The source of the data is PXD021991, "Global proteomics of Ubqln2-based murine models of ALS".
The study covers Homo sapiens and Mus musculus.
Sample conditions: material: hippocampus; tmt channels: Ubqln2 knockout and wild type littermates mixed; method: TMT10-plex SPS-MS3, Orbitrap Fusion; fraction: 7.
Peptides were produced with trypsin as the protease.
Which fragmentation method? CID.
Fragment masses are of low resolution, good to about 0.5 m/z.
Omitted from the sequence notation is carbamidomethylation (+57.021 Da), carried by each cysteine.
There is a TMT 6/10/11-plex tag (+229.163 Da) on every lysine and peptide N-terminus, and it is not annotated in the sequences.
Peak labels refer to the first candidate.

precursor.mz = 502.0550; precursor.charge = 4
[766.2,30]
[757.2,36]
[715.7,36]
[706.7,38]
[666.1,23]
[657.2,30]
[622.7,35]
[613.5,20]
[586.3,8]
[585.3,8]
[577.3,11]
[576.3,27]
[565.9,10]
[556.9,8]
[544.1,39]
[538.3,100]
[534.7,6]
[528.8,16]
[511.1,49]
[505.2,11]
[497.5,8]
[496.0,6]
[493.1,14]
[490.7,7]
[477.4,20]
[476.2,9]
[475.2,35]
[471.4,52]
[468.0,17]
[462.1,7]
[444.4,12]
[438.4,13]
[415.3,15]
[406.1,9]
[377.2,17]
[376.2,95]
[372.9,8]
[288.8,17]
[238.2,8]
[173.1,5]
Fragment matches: 376.2 y1 +K; 475.2 y2 +V; 238.2 y2^2; 576.3 y3 +T; 288.8 y3^2; 585.3 b4; 565.9 b9^2; 622.7 b10^2 +I; 666.1 b11^2 +S; 444.4 b11^3; 715.7 b12^2 +V; 477.4 b12^3; 766.2 b13^2 +T; 544.1 b14^3 +V; 613.5 b10-H2O^2; 415.3 b2 or b10^3; 511.1 b13^3 or b3-NH3; 497.5 precursor-H2O^4; 377.2 y1+i; 476.2 y2+i; 577.3 y3+i
Assignment: NALGAVHHTISVTVK
Posterior probability: 0.99
Monoisotopic mass: 2004.1886 Da
Error: +1.1 ppm
Backbone bonds with an ion: 7 of 14
From protein: Neuronal cell adhesion molecule (Nrcam, Q810U4)
Location: 338-352
Protein's organism: Mus musculus